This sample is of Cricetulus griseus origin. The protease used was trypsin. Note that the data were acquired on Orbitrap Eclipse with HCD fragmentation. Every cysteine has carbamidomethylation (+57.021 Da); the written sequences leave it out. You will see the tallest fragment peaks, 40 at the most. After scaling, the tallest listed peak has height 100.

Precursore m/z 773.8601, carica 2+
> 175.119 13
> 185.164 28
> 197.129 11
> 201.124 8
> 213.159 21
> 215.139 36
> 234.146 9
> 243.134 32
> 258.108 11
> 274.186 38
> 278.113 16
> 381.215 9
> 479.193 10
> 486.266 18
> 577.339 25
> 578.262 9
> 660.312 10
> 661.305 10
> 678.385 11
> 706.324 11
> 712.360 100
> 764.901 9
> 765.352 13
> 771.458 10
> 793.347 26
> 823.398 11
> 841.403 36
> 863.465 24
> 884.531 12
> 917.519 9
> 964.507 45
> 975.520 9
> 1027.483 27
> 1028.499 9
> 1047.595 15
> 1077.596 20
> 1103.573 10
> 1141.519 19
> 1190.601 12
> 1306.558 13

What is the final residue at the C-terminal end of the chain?
Arginine [R].

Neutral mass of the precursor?
Mass (neutral) 1545.706 Da, computed as (m/z − 1.00728) × 2.

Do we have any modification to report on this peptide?
None to report.

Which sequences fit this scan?
ELYNWEPEPDVR
Match confidence: very strong

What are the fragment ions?
ion	m/z
y1	175.119
a2	215.139
b2	243.134
y2	274.186
int YN	278.113
y4	486.266
b5	706.324
y6	712.360
precursor-17^2	765.352
y7-18	823.398
y7	841.403
y8	1027.483
y9	1141.519
Another precursor seems to contribute: VLEQLTGQTPVFSK [z=2] - b2 213.159, y2 234.146, y3 381.215, y6 678.385, y8 863.465, y9 964.507, y10 1077.596